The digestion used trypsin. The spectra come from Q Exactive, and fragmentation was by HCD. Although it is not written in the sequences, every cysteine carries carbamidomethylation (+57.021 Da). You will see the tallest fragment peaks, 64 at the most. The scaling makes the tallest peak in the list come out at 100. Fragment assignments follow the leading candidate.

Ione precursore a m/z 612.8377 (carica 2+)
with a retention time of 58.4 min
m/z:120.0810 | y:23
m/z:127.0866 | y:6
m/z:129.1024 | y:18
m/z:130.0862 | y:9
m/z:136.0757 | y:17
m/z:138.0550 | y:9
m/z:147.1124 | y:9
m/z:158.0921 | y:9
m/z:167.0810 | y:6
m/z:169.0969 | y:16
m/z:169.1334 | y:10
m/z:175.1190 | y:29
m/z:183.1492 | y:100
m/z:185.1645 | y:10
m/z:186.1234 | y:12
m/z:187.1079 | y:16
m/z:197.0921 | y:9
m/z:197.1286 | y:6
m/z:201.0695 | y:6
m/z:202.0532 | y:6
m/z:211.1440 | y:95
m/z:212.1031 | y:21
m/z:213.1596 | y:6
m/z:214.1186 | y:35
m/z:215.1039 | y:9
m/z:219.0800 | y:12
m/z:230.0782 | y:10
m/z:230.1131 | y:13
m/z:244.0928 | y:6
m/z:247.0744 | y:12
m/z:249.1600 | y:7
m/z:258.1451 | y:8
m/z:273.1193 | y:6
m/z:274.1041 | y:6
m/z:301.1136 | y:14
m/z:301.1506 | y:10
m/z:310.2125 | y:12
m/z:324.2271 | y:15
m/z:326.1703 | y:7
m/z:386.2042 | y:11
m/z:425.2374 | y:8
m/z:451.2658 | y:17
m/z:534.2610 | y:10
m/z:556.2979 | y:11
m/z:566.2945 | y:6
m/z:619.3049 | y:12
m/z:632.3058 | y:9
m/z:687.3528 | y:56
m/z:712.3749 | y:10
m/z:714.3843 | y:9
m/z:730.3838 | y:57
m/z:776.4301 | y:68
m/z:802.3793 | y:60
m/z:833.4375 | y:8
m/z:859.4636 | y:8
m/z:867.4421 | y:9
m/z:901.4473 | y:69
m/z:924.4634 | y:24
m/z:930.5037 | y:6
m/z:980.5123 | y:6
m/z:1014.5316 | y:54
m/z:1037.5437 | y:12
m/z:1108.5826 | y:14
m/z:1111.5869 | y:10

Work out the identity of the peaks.
158.09 (y1-NH3) | 175.12 (y1) | 183.15 (a2) | 185.16 (int. LV-CO) | 187.11 (int. VD-CO) | 211.14 (b2) | 213.16 (int. LV) | 215.10 (int. VD) | 310.21 (int. PLV) | 324.23 (b3) | 425.24 (int. PLVD) | 556.30 (y10 2+) | 687.35 (y6) | 802.38 (y7) | 901.45 (y8) | 1014.53 (y9) | 1111.59 (y10)

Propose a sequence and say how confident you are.
LPLVDGNNNLR 99%

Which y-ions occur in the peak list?
y1, y6, y7, y8, y9 and y10.